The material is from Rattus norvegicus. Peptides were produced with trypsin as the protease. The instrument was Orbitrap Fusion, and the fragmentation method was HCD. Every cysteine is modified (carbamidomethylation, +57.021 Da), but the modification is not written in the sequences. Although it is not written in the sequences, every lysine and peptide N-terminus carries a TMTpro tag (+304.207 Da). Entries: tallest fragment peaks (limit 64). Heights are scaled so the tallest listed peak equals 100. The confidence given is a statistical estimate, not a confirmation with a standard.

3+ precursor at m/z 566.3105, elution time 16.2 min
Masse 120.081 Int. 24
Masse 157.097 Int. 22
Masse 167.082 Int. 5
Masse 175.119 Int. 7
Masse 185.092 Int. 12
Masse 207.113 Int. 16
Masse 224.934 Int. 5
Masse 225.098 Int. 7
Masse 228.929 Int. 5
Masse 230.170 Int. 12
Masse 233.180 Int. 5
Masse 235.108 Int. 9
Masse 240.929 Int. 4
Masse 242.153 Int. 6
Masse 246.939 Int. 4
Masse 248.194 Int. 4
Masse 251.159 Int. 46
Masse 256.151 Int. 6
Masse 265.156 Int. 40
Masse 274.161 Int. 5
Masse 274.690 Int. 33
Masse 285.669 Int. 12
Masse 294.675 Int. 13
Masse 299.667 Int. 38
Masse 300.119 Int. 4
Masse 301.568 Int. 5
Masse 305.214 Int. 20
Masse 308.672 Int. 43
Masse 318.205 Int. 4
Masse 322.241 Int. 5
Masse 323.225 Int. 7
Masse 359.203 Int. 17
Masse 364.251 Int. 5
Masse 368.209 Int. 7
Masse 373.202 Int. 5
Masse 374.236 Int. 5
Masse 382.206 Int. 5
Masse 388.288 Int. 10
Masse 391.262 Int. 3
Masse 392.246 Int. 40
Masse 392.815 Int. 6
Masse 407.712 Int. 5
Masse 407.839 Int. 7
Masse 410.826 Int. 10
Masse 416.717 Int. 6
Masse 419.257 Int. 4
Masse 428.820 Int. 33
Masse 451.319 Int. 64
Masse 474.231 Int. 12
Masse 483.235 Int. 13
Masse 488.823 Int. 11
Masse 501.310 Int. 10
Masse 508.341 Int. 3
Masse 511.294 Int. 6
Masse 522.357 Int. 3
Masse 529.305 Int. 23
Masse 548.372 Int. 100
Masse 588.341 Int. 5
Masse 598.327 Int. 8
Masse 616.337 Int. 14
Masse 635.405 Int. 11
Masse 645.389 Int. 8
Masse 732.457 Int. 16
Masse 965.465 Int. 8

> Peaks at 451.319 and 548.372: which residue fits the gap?
The spacing of 97.053 matches proline (P), whose residue mass is 97.053.

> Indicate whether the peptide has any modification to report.
Modifications to report: none.

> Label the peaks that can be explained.
451.319 y(1) +K; 548.372 y(2) +P; 274.690 y(2)++; 635.405 y(3) +S; 318.205 y(3)++; 732.457 y(4) +P; 392.246 b(1) +S; 529.305 b(2) +H; 265.156 b(2)++; 616.337 b(3) +S; 308.672 b(3)++; 382.206 b(4)++ +F; 965.465 b(6) +SD; 483.235 b(6)++; 511.294 b(2)-H2O; 256.151 b(2)-H2O++; 598.327 b(3)-H2O; 299.667 b(3)-H2O++; 373.202 b(4)-H2O++; 416.717 b(5)-H2O++; 474.231 b(6)-H2O++; 364.251 a(1); 501.310 a(2); 588.341 a(3); 157.097 internal PS-CO; 167.082 internal PS-H2O; 185.092 internal PS; 207.113 internal SF-CO; 225.098 internal HS; 235.108 internal SF; 300.119 internal SDP; 120.081 F immonium; 305.214 cleaved tag

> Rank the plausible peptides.
SHSFSDPSPK (0.99)

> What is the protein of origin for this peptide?
non-specific serine/threonine protein kinase (Map4k4, A0A0G2K7W4), residues 639 to 648.

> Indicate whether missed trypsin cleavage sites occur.
Zero missed sites.

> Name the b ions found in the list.
b1, b2, b3, b4 and b6.

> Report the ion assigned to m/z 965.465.
m/z 965.465 is labelled b(6), which refers to the first 6 residues (SHSFSD), charge 1+.